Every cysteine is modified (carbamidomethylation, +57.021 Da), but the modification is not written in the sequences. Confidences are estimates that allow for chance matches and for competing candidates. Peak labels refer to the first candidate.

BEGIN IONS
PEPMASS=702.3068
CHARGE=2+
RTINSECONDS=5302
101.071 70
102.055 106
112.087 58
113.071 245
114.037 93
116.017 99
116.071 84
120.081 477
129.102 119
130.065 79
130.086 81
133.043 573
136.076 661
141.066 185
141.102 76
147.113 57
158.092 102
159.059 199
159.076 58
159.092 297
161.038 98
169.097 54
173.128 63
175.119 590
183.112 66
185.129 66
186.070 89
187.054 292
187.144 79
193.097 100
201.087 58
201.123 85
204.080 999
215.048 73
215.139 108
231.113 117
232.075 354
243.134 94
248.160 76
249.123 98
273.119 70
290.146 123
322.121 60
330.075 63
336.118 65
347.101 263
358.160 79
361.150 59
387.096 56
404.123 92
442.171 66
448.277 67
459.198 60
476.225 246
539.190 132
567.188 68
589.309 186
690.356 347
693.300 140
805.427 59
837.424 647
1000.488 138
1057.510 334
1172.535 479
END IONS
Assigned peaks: Imm-R-NH3 at 112.09; Imm-F at 120.08; a1 at 133.04; Imm-Y at 136.08; y1-NH3 at 158.09; Imm-W at 159.09; y1 at 175.12; internal-TL-CO at 187.14; a2 at 204.08; internal-TL at 215.14; internal-FT-H2O at 231.11; b2 at 232.08; internal-FT at 249.12; y2-NH3 at 273.12; y2 at 290.15; internal-DGY at 336.12; b3 at 347.10; b4 at 404.12; y3-NH3 at 459.20; y3 at 476.23; a5 at 539.19; b5 at 567.19; y4 at 589.31; y5 at 690.36; precursor-H2O++ at 693.30; y6 at 837.42; y7 at 1000.49; y8 at 1057.51; y9 at 1172.54
Assignment: CADGYFTLWDR
Chance of being right: 99%
Not ruled out: none found
Modifications: only the fixed ones; Formula: C63H86N16O19S; Precursor error: +1.0 ppm; Bonds covered: 9 of 10; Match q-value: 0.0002; Residues the ladder does not order: C1-A2

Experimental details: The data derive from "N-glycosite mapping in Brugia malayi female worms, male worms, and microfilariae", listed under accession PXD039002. Derived from Brugia malayi. Sample details: material: microfilariae; time: microfilariae; treatment: PNGase F deglycosylation in 18O water; extract: total tryptic peptides (no enrichment). Proteolysis was carried out with trypsin. The mass spectrometer used was Q Exactive, with HCD as the fragmentation method.